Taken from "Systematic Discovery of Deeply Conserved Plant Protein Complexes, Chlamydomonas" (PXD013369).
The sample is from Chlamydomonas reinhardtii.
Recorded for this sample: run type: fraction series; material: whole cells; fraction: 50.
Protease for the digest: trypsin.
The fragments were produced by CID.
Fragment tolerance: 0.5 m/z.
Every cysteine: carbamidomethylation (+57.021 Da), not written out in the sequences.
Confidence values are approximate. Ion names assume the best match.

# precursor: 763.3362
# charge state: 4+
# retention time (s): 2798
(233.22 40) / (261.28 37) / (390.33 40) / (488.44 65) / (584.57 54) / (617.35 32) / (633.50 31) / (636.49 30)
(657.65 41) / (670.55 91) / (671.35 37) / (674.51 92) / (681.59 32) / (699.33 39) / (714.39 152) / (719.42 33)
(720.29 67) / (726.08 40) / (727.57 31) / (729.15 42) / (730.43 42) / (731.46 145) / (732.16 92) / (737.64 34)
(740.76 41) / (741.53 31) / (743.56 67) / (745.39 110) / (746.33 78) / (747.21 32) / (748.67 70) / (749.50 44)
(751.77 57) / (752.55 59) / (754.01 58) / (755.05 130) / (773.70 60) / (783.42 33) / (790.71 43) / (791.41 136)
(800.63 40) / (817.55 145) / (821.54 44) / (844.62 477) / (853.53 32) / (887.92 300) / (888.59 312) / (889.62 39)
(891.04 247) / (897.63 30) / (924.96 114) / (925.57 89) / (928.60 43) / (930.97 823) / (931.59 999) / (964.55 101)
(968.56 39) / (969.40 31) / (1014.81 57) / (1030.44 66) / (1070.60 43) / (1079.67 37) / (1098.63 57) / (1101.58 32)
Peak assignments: 897.63: y8 | 968.56: y9 +A | 670.55: y19^3 | 1070.60: y20^2 +M | 714.39: y20^3 | 887.92: y24^3 | 930.97: y25^3 +E | 390.33: b3 +FIE | 233.22: a2 | 969.40: y9 isotope
Likeliest peptide: FIEMCVMMCADHGPCVSGAHNAIVTSR 90%
Modifications: only the fixed ones | Formula: C125H200N38O39S6 | Calculated mass: 3049.3159 Da | Precursor error: -0.1 ppm | Intensity explained: 24% | Bonds covered: 6 of 26 | Protein: ATP citrate synthase (CHLRE_02g088600v5, A0A2K3E135)